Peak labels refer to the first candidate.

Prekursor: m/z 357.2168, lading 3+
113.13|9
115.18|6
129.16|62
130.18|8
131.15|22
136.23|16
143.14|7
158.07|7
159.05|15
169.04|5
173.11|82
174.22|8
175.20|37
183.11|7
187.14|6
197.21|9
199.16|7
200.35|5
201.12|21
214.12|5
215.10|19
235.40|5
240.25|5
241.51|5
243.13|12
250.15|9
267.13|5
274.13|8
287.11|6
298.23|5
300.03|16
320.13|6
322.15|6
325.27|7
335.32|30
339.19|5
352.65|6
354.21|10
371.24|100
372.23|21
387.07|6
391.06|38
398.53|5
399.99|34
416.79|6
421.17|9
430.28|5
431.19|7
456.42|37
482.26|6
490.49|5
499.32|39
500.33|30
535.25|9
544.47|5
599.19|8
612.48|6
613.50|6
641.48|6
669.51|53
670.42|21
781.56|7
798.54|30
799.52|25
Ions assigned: [(175.20, "y1 +R"), (274.13, "y2 +V"), (371.24, "y3 +P"), (499.32, "y4 +K"), (250.15, "y4++"), (612.48, "y5 +L"), (669.51, "y6 +G"), (335.32, "y6++"), (798.54, "y7 +E"), (399.99, "y7++"), (456.42, "y8++ +L"), (159.05, "b2 +AS"), (201.12, "b4++ +LE"), (158.07, "y1-NH3"), (354.21, "y3-NH3"), (131.15, "a2"), (372.23, "y3 M+1"), (670.42, "y6 M+1")]
Match: ASLEGLKPVR
Certainty: very high
Modifications: none
Molecular formula: C47H84N14O14
Cleavages seen: 8 of 9
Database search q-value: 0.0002
From protein: Ribosomal protein L11 methyltransferase (prmA, A0AAX3WGF6)
Organism: Methylorubrum extorquens
Order not shown by the fragments: A1-S2

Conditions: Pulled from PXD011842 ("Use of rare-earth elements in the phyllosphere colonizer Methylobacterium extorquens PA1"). The sample analysed here came from Methylorubrum extorquens PA1. Conditions of this sample: strain: PA1; material: bacterial cells; setting: in planta (Arabidopsis thaliana phyllosphere). Proteins were subjected to digestion with trypsin. Instrument: Orbitrap Fusion, HCD. MS2 resolution: low (0.5 m/z tolerance).